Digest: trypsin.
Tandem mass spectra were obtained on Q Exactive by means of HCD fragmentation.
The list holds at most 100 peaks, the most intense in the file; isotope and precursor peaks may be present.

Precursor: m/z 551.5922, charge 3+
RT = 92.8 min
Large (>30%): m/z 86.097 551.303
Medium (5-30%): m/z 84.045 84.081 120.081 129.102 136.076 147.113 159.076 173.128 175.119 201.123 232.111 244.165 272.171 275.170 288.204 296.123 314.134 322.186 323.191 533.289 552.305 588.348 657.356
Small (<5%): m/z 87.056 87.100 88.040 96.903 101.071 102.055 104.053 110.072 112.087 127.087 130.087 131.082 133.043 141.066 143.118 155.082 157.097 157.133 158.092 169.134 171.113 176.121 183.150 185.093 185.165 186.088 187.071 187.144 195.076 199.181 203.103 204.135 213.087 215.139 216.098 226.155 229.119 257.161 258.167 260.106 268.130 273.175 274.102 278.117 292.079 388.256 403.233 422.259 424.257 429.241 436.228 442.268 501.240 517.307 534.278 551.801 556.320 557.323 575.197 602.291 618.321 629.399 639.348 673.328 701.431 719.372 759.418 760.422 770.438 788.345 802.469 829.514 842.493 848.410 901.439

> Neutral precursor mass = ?
1651.755 Da, i.e. (m/z − 1.00728) × 3.

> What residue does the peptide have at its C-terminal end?
Lysine, symbol K.

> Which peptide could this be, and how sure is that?
MC[Carbamidomethyl]AETIVETTNAGQK
Assignment confidence: high, 99%

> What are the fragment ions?
immonium E-18 (84.045) | immonium K-17 (84.081) | immonium L/I (86.097) | immonium N (87.056) | immonium L/I+i (87.100) | immonium Q (101.071) | immonium E (102.055) | immonium M (104.053) | y1-18 (129.102) | y1-17 (130.087) | immonium C(cam) (133.043) | y1 (147.113) | y2-18 (257.161) | y2 (275.170) | b2 (292.079) | y4 (403.233) | b5-18 (575.197) | y6 (618.321) | y7 (719.372) | y8 (848.410)